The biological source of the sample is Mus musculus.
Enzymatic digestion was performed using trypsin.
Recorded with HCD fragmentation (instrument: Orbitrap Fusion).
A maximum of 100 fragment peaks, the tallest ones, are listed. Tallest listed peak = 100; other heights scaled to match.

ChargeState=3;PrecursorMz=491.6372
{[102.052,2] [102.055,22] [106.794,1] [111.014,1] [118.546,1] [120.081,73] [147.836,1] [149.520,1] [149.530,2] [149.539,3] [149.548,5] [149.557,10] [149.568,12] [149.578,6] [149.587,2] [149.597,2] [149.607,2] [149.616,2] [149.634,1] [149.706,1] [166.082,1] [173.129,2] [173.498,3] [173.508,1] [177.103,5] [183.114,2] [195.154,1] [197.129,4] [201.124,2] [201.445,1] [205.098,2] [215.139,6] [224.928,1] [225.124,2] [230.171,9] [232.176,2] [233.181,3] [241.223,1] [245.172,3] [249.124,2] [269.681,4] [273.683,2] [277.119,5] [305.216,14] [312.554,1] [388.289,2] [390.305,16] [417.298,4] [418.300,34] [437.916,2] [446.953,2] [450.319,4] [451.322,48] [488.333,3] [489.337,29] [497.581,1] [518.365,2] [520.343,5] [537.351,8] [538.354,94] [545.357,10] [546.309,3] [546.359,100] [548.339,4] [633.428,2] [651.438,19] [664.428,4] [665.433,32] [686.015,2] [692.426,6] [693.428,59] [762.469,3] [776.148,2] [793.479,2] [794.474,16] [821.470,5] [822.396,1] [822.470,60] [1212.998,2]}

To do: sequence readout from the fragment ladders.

Precursor at m/z 491.6372 and 3+, hence neutral mass 1471.890 Da.

Stepping through the y ions from the C-terminus, beginning from water plus a proton (19.018):
y1 451.322: +432.304 = K(+304.21)
y2 538.354: +87.032 = S
y3 651.438: +113.084 = L/I
Difference between MH+ and the last y ion: 821.46 = residues left unassigned

The b series goes from the N-terminus, and its starting value is a proton (1.007):
b1 418.300: +417.293 = L/I with the terminal +304.21
b2 489.337: +71.037 = A
b3 546.359: +57.022 = G
b4 693.428: +147.069 = F
b5 822.470: +129.042 = E
End of the b ladder to MH+ - H2O: 632.42 = residues left unassigned

This spectrum was matched to (tmtpro)-LAGFELSK(tmtpro), which has a computed mass of 1471.890 Da. The masses do not tell L from I, so that choice is not read from the ladders.

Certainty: 0.99
What each peak is: 102.055 (imm. E); 120.081 (imm. F); 173.129 (internal LS-CO); 177.103 (internal GF-CO); 183.114 (internal LS-H2O); 201.124 (internal LS); 205.098 (internal GF); 249.124 (internal FE-CO); 269.681 (y2(2+)); 277.119 (internal FE); 305.216 (cleaved tag); 390.305 (a1); 418.300 (b1); 451.322 (y1); 489.337 (b2); 518.365 (a3); 520.343 (y2-H2O); 538.354 (y2); 546.359 (b3); 633.428 (y3-H2O); 651.438 (y3); 665.433 (a4); 693.428 (b4); 762.469 (y4-H2O); 794.474 (a5); 822.470 (b5)